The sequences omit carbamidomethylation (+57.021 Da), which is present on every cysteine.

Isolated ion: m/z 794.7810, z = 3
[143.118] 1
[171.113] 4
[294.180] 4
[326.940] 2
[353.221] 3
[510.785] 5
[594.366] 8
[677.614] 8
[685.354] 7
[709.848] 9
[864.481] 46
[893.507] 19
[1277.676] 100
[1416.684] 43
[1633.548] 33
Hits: {"VAEPVGVIAGIVPTTNPTSTAIFK": "60%", "something else": "40%"}
Precursor neutral mass: 2381.321 Da
Fragment assignments: a2+ (143.118), b2+ (171.113), y2+ (294.180), y8+ (864.481), b10+ (893.507), y12+ (1277.676)

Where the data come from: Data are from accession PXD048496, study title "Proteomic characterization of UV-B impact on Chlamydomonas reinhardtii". In terms of species, the sample is from Chlamydomonas reinhardtii. Recorded for this sample: material: cells, membrane-enriched pellet; treatment: UV-B; time: 16 h; medium: High Salt Medium. Protease: trypsin. Tandem mass spectra were obtained on Q Exactive HF.